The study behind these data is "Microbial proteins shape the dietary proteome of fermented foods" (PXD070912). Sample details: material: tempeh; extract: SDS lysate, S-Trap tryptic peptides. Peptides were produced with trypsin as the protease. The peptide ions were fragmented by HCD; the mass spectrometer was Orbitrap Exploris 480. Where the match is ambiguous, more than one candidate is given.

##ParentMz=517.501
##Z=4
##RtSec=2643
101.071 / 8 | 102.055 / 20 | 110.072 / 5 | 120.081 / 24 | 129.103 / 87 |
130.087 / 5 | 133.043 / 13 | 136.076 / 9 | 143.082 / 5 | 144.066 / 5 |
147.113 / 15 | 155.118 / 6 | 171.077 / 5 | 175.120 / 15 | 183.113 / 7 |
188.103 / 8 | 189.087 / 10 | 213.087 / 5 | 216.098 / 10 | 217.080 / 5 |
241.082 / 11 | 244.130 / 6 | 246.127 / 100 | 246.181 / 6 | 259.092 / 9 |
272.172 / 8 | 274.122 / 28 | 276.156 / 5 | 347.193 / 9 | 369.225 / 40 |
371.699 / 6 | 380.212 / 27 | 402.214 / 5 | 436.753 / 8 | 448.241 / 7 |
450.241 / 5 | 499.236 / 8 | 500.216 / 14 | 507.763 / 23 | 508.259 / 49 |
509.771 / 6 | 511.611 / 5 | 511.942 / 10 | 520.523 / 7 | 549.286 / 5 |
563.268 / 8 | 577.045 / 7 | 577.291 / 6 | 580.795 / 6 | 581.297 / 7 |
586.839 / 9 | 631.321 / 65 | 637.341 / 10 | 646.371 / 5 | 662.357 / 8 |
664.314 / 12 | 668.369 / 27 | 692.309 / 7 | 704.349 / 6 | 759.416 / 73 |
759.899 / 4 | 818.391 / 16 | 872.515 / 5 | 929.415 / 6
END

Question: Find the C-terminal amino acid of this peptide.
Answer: Lysine, symbol K.

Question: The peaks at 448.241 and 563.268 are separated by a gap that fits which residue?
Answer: The gap amounts to 115.027; the matching residue is aspartate (D) at residue mass 115.027.

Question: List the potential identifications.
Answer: SKHFLAQSFNTNEDTAEK, very high, 99%

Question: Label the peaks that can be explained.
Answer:
101.07  Q immonium
102.06  E immonium
110.07  H immonium
120.08  F immonium
129.10  y1-H2O
130.09  y1-NH3
147.11  y1
276.16  y2
347.19  y3
448.24  y4
450.24  b8^2
563.27  y5
580.80  b10^2
581.30  b10^2 iso1
631.32  b11^2
692.31  y6

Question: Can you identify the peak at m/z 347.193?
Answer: m/z 347.193 is due to y3, that is, the last 3 residues (AEK), charge 1+.

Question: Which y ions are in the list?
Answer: y1, y2, y3, y4, y5 and y6.

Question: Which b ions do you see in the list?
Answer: b8, b10 and b11.